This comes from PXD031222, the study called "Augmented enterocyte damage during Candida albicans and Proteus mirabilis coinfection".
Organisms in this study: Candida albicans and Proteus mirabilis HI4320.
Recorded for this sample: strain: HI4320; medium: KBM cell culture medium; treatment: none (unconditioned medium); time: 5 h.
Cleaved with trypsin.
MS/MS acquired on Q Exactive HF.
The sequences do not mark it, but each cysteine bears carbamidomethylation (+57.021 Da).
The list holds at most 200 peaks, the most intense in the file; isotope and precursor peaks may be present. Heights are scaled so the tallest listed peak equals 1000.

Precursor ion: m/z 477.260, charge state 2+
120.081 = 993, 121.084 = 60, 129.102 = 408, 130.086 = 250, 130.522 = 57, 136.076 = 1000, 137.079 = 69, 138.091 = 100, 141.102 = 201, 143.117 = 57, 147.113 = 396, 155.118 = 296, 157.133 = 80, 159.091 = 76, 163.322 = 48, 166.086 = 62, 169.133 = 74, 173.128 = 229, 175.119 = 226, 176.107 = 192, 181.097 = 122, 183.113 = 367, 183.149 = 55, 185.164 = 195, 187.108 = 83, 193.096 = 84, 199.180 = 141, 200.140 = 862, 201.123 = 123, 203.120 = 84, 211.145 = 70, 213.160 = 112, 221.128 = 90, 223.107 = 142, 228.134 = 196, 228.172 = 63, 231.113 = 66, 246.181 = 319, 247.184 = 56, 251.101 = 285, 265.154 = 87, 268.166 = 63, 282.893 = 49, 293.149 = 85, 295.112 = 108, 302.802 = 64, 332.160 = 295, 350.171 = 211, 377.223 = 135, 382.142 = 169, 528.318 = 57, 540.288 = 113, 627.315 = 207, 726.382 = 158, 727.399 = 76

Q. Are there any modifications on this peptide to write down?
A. Negative.

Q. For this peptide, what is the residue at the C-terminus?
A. Residue: lysine (K).

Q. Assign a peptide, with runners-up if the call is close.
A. NLVSYMVK
Confidence: near certain, 99%

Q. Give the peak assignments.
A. 147.113: y1+; 246.181: y2+; 377.223: y3+; 540.288: y4+; 627.315: y5+; 726.382: y6+; 228.134: b2+; 129.102: y1-H2O+; 130.086: y1-NH3+; 228.172: y2-H2O+; 200.140: a2+; 332.160: internal-VSY-H2O; 350.171: internal-VSY; 382.142: internal-SYM; 136.076: Y immonium; 137.079: Y immonium M+1; 247.184: y2+ M+1

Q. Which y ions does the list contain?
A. y1, y2, y3, y4, y5 and y6.

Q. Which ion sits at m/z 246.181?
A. m/z 246.181 represents y2+, namely the last 2 residues (VK), charge 1+.

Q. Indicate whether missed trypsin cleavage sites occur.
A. None.